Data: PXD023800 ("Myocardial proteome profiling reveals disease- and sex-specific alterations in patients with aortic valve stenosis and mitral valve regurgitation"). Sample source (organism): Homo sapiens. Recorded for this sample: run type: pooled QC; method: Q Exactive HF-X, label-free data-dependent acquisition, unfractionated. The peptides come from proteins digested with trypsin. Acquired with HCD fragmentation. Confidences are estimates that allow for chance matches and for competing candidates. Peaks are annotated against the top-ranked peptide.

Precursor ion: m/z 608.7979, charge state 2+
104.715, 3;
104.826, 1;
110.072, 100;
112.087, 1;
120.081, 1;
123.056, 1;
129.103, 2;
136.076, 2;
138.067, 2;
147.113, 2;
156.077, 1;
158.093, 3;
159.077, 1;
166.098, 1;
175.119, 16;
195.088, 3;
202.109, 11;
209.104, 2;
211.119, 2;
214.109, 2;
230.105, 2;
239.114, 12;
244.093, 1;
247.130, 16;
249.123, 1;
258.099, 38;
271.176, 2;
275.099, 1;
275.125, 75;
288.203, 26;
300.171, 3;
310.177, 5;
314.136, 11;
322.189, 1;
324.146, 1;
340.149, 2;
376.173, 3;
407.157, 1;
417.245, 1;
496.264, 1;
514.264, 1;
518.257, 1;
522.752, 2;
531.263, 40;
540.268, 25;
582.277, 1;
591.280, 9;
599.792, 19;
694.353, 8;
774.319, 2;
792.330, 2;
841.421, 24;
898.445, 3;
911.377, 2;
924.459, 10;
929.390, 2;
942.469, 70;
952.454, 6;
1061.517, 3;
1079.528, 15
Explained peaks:
y1 +R: 175.119
y2 +L: 288.203
y3 +E: 417.245
y5 +YN: 694.353
y6 +F: 841.421
y7 +T: 942.469
y8 +H: 1079.528
y8^2: 540.268
b2 +HH: 275.125
b3 +T: 376.173
b7: 929.390
y1-NH3: 158.093
y2-NH3: 271.176
y4-NH3: 514.264
y7-H2O: 924.459
y8-H2O: 1061.517
y8-H2O^2: 531.263
b7-H2O: 911.377
a2: 247.130
p-H2O^2: 599.792
HT-CO internal: 211.119
HT internal: 239.114
NE internal: 244.093
TF internal: 249.123
YNE internal: 407.157
imm(H): 110.072
imm(R-NH3): 112.087
imm(F): 120.081
imm(Y): 136.076
Likeliest peptide: HHTFYNELR
Confidence: high
Other possibilities: none
Precursor error: +2.3 ppm
Share of listed intensity explained: 79%
Cleavages seen: 7 of 8
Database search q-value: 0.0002
Precursor neutral mass: 1215.581 Da